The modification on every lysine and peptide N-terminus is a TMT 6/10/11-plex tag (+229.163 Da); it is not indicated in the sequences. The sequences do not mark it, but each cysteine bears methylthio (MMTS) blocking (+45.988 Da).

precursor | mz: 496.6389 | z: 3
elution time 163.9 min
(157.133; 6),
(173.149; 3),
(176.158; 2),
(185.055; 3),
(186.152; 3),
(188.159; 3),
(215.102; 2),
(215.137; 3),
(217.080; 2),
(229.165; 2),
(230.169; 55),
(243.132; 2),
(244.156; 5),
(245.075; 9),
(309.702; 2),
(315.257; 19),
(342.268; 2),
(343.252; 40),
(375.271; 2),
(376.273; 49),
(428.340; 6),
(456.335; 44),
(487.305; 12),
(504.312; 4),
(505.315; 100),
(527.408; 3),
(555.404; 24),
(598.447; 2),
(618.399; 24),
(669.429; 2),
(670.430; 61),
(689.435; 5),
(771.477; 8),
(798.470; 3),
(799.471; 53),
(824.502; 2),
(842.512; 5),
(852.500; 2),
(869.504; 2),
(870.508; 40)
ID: LLVDEAIQ[Deamidated]K - 99%
Cleavages seen: 8 of 8
From protein: Serine--tRNA ligase, cytoplasmic (Sars1, Q6P799)
Position in protein: 108-116
Species: Rattus norvegicus
Peak annotations:
(157.133; 6) [?],
(173.149; 3) [?],
(176.158; 2) [?],
(185.055; 3) [?],
(186.152; 3) [?],
(188.159; 3) [?],
(215.102; 2) [int VD],
(215.137; 3) [int IQ[Deamidated]-CO],
(217.080; 2) [int DE-CO],
(229.165; 2) [?],
(230.169; 55) [whole tag],
(243.132; 2) [int IQ[Deamidated]],
(244.156; 5) [?],
(245.075; 9) [int DE],
(309.702; 2) [y3^2],
(315.257; 19) [a1],
(342.268; 2) [?],
(343.252; 40) [b1],
(375.271; 2) [?],
(376.273; 49) [y1],
(428.340; 6) [a2],
(456.335; 44) [b2],
(487.305; 12) [y2-H2O],
(504.312; 4) [?],
(505.315; 100) [y2],
(527.408; 3) [a3],
(555.404; 24) [b3],
(598.447; 2) [?],
(618.399; 24) [y3],
(669.429; 2) [?],
(670.430; 61) [b4],
(689.435; 5) [y4],
(771.477; 8) [a5],
(798.470; 3) [?],
(799.471; 53) [b5],
(824.502; 2) [?],
(842.512; 5) [a6],
(852.500; 2) [b6-H2O],
(869.504; 2) [?],
(870.508; 40) [b6]

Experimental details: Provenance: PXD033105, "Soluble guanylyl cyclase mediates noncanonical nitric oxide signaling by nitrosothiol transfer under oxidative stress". Species in the dataset: Mus musculus and Rattus norvegicus. The proteins were cleaved with trypsin. What were the spectra measured on? Q Exactive HF.